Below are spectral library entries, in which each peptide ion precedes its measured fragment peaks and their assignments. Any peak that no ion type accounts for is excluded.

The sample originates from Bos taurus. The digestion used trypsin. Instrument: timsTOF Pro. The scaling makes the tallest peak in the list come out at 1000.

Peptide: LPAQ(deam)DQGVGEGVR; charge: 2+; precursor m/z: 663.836
- (314.185,29) y3-NH3
- (331.208,42) y3
- (383.229,24) a4
- (411.221,91) b4
- (413.166,38) internal-PAQ(deam)D
- (460.249,25) y4
- (499.256,27) y5-H2O
- (517.274,215) y5
- (526.254,56) b5
- (541.225,21) internal-PAQ(deam)DQ
- (558.768,34) y11^2+
- (598.290,26) y12-H2O^2+
- (607.294,1000) y12^2+
- (616.340,27) y6
- (654.309,81) b6
- (654.835,45) p-H2O^2+
- (655.326,84) p-NH3^2+
- (673.367,170) y7
- (801.422,143) y8
- (810.413,55) b8
- (899.417,21) y9-NH3
- (916.452,109) y9
- (1045.494,84) y10
- (1116.529,129) y11
Reliability: 99%

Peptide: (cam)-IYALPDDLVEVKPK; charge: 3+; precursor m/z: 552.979
- (306.181,138) a2
- (328.116,305) internal-PDD
- (334.182,205) b2
- (342.204,52) internal-LVE
- (357.217,85) internal-EVK
- (372.261,142) y3
- (405.214,712) b3
- (441.197,120) internal-LPDD
- (471.328,274) y4
- (518.300,562) b4
- (547.303,57) p-NH3^3+
- (561.313,148) y10-H2O^2+
- (570.321,1000) y10^2+
- (582.360,54) y5-H2O
- (600.370,896) y5
- (626.861,345) y11^2+
- (662.382,126) y12^2+
- (669.312,104) internal-PDDLVE
- (699.439,549) y6
- (707.390,52) b12^2+
- (743.910,58) y13^2+
- (845.408,268) b7
Reliability: 90%

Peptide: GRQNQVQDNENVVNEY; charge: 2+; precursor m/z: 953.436
- (293.114,95) y2-H2O
- (311.130,146) y2
- (342.184,111) b3
- (407.160,178) y3-H2O
- (425.167,580) y3
- (524.236,528) y4
- (584.289,115) b5
- (585.266,101) b10^2+
- (623.305,183) y5
- (633.778,81) b11-NH3^2+
- (642.278,92) b11^2+
- (682.820,163) b12-H2O^2+
- (683.317,250) b12-NH3^2+
- (683.353,250) b6
- (691.823,230) b12^2+
- (732.858,88) b13-NH3^2+
- (737.344,156) y6
- (741.357,307) b13^2+
- (789.865,221) b14-NH3^2+
- (798.378,756) b14^2+
- (811.412,136) b7
- (854.401,124) b15-NH3^2+
- (862.902,989) b15^2+
- (944.439,122) p-H2O^2+
- (944.928,1000) p-NH3^2+
- (1382.642,163) b12
Reliability: 99%

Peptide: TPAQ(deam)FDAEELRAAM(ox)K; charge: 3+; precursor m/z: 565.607
- (270.147,35) b3
- (353.210,29) y6^2+
- (399.189,28) b4
- (482.252,37) y8^2+
- (517.768,73) y9^2+
- (529.226,29) b5-NH3
- (531.926,1000) y14^3+
- (544.275,279) p-CH4SO^3+
- (559.603,196) p-H2O^3+
- (575.280,69) y10^2+
- (616.816,48) y11-CH4SO^2+
- (648.820,320) y11^2+
- (681.343,52) y12-CH4SO^2+
- (701.339,57) b13^2+
- (713.338,243) y12^2+
- (716.857,107) y13-CH4SO^2+
- (739.862,38) y13-H2O^2+
- (748.858,446) y13^2+
- (797.388,101) y14^2+
- (816.439,55) y7-H2O
- (843.349,28) b8-H2O
Reliability: 99%

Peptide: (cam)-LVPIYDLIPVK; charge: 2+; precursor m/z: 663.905
- (242.189,309) a2
- (270.185,113) b2
- (343.238,197) y3
- (374.208,26) internal-PIY
- (489.234,116) internal-PIYD
- (529.320,471) y9^2+
- (569.406,23) y5
- (602.319,177) internal-PIYDL
- (684.437,26) y6
- (715.406,275) internal-PIYDLI
- (847.485,109) y7
- (960.597,18) y8
- (1057.626,1000) y9
- (1156.705,14) y10
Reliability: 85%